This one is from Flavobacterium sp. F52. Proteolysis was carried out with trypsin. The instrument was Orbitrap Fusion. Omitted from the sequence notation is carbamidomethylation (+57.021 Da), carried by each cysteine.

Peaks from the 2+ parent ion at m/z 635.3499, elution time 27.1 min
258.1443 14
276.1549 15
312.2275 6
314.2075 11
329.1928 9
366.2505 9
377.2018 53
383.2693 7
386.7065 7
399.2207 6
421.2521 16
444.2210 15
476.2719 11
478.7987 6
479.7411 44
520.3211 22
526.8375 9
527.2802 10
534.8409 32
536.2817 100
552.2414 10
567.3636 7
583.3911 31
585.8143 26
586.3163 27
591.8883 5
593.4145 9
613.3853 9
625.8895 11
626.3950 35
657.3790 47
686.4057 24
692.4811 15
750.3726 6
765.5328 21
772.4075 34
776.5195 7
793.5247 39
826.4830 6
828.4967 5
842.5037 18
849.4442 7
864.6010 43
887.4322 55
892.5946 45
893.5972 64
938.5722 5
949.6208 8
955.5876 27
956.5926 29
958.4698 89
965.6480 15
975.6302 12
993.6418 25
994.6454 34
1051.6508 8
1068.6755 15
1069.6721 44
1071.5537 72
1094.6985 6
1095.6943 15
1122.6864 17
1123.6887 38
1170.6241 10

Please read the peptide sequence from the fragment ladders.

Precursor m/z 635.3499 at 2+ works out to 1268.685 Da neutral mass.

y series, read from the C-terminus, beginning at water plus a proton (19.018):
y(n) 421.2521: +402.2343 = an unassigned stretch
y(n) 520.3211: +99.0690 = V
y(n) 657.3790: +137.0579 = H
y(n) 772.4075: +115.0285 = D
y(n) 887.4322: +115.0247 = D
y(n) 958.4698: +71.0376 = A
y(n) 1071.5537: +113.0839 = L/I
y(n) 1170.6241: +99.0704 = V
Spacing between the final y ion and MH+: 99.07 = V

b ladder, starting at 1.007 for a proton, read from the N-terminus:
b(n) 312.2275: +311.2202 = an unassigned stretch
b(n) 383.2693: +71.0418 = A
b(n) 750.3726: +367.1033 = an unassigned stretch
b(n) 849.4442: +99.0716 = V
From the last b ion up to MH+ less water: 402.24 = an unassigned stretch

Together the steps give VVLADDHV[gap 402.2343], with each open stretch written as its mass. Mass does not tell L from I, so L stands for either.

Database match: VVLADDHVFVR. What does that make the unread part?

FVR weighs 402.238, for the gap of 402.2343.
Calculated mass 1268.688 Da; observed 1268.685 Da.

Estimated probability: 99%
Peak annotations: y(3) 421.2521, y(4) 520.3211, y(5) 657.3790, y(5)^2+ 329.1928, y(6) 772.4075, y(6)^2+ 386.7065, y(7) 887.4322, y(7)^2+ 444.2210, y(8) 958.4698, y(8)^2+ 479.7411, y(9) 1071.5537, y(9)^2+ 536.2817, y(10) 1170.6241, y(10)^2+ 585.8143, b(3) 312.2275, b(4) 383.2693, b(7) 750.3726, b(8) 849.4442, y(9)-H2O^2+ 527.2802, internal VLAD 399.2207, y(10)^2+ isotope 586.3163
Another precursor seems to contribute: SIIIRPIVTEK (2+), giving y(2) 276.1549, b(3) 314.2075, y(3) 377.2018, y(4) 476.2719, b(5) 583.3911, y(6) 686.4057, b(7) 793.5247, y(7) 842.5037, b(8) 892.5946, y(8) 955.5876, b(9) 993.6418, y(9) 1068.6755, b(10) 1122.6864